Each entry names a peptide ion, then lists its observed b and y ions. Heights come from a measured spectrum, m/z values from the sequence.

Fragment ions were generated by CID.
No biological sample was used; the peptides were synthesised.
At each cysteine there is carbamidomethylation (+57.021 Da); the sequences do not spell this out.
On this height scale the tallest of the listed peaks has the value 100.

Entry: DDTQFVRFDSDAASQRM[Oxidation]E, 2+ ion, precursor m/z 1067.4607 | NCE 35
808.362 39 y7+
920.416 97 b16++
952.434 100 y16++
993.934 10 b17++
1009.474 19 b8+
1010.421 61 y9+
1124.501 42 b9+
1125.448 29 y10+
1211.533 3 b10+
1326.560 48 b11+

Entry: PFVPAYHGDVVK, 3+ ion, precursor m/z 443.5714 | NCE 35
147.113 5 y1+
245.128 32 b2+
246.181 6 y2+
327.682 17 y6++
344.197 15 b3+
345.250 12 y3+
406.708 11 b7++
409.214 5 y7++
435.219 2 b8++
492.732 100 b9++
512.287 6 b5+
517.298 18 y5+
542.267 79 b10++
591.801 8 b11++
616.327 28 y11++
654.357 8 y6+
675.350 9 b6+
817.420 4 y7+
888.457 3 y8+
985.510 6 y9+
1083.526 3 b10+
1084.579 1 y10+

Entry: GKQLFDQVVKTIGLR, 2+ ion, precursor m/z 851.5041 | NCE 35
288.203 3 y2+
314.182 5 b3+
345.224 13 y3+
409.214 2 b7++
427.266 10 b4+
443.298 1 y8++
458.309 11 y4+
507.327 4 y9++
559.356 45 y5+
564.840 3 y10++
572.330 1 b10++
574.335 11 b5+
638.375 7 y11++
687.451 53 y6+
689.362 39 b6+
694.917 17 y12++
707.906 3 b13++
758.946 37 y13++
764.448 2 b14++
786.520 61 y7+
817.420 7 b7+
822.993 8 y14++
885.588 30 y8+
916.489 20 b8+
1013.647 100 y9+
1015.557 29 b9+
1128.674 69 y10+
1143.652 20 b10+
1244.700 5 b11+
1275.742 68 y11+
1357.784 11 b12+
1388.826 31 y12+
1414.805 4 b13+
1516.885 2 y13+
1527.889 10 b14+

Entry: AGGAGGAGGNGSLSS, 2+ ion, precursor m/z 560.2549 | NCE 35
193.082 18 y2+
257.124 8 b4+
306.166 3 y3+
314.146 5 b5+
371.167 5 b6+
393.198 5 y4+
442.204 30 b7+
450.219 15 y5+
499.226 100 b8+
621.284 8 y7+
670.290 10 b10+
678.305 33 y8+
727.312 10 b11+
749.342 5 y9+
806.364 10 y10+
814.344 20 b12+
863.385 20 y11+
927.428 93 b13+
934.422 5 y12+
991.444 3 y13+
1014.460 15 b14+

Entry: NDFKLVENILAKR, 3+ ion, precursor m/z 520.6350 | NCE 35
175.119 11 y1+
187.629 1 y3++
230.077 8 b2+
244.171 11 y4++
300.713 6 y5++
303.214 7 y2+
357.735 18 y6++
359.200 3 b6++
374.251 43 y3+
377.146 13 b3+
422.256 9 y7++
423.721 3 b7++
471.790 38 y8++
480.743 7 b8++
487.335 87 y4+
505.241 9 b4+
528.332 33 y9++
537.285 4 b9++
592.380 27 y10++
600.419 13 y5+
618.325 5 b5+
629.346 2 b11++
665.914 100 y11++
693.393 3 b12++
714.462 18 y6+
717.393 7 b6+
723.427 21 y12++
843.505 8 y7+
846.436 9 b7+
942.573 3 y8+
960.479 17 b8+
1055.657 2 y9+
1073.563 5 b9+

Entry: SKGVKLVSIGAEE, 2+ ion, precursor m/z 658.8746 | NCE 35
216.134 4 b2+
277.103 7 y2+
348.140 4 y3+
372.224 7 b4+
405.162 10 y4+
456.797 2 b9++
473.266 1 y9++
485.308 5 b10++
500.319 8 b5+
518.246 12 y5+
520.827 7 b11++
522.800 2 y10++
551.311 24 y11++
585.348 100 b12++
605.278 32 y6+
613.403 11 b6+
615.359 3 y12++
704.346 7 y7+
712.472 53 b7+
799.504 16 b8+
817.430 5 y8+
912.588 42 b9+
945.525 12 y9+
969.609 15 b10+
1040.646 36 b11+
1044.594 2 y10+
1101.615 26 y11+
1169.689 14 b12+